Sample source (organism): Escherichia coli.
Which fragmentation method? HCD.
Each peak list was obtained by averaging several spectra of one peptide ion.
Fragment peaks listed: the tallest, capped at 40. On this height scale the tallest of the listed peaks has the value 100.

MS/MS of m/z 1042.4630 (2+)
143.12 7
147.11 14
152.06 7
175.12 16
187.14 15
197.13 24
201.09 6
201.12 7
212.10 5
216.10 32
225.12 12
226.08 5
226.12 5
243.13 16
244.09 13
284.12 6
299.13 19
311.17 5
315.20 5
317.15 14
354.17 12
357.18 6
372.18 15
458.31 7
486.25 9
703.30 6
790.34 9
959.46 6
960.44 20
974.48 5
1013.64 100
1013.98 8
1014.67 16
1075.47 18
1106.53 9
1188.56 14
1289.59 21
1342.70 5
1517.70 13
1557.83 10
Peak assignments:
147.11  y1 +K
960.44  y8
216.10  b2 +SQ
317.15  b3 +T
299.13  b3-H2O
Possible identities:
1. SQTIDLTLD[Phospho]GLSC[Carbamidomethyl]GHC[Carbamidomethyl]VK (0.60)